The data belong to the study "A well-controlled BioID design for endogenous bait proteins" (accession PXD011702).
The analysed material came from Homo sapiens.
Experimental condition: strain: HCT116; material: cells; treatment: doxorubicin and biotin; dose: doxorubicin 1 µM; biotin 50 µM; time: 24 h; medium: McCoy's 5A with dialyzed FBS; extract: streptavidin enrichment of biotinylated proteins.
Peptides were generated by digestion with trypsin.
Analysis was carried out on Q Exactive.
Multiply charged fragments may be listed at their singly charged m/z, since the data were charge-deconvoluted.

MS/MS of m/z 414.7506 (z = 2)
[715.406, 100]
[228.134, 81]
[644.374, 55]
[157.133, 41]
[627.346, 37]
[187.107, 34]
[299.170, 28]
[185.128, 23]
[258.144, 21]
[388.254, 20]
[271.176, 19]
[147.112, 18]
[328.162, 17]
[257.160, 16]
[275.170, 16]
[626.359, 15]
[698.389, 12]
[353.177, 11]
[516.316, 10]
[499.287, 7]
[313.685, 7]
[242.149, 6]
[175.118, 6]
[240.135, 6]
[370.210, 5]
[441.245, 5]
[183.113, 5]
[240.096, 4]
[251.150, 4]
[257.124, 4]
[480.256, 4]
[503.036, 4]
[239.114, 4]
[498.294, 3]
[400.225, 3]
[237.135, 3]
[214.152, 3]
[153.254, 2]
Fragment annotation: 147.112 (y1); 275.170 (y2); 388.254 (y3); 516.316 (y4); 644.374 (y5); 715.406 (y6); 185.128 (b2); 441.245 (b4); 257.160 (y2-H2O); 258.144 (y2-NH3); 499.287 (y4-NH3); 627.346 (y5-NH3); 157.133 (a2); 214.152 (internal-QI-CO); 242.149 (internal-QI); 257.124 (internal-QQ); 328.162 (internal-AQQ); 370.210 (internal-QQI)
Potential peptides:
1. LAQQIQK	very high, 98%
Elemental formula: C36H65N11O11 | Precursor error: +0.2 ppm | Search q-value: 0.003 | Precursor neutral mass: 827.487 Da | Specificity: one end was not made by the enzyme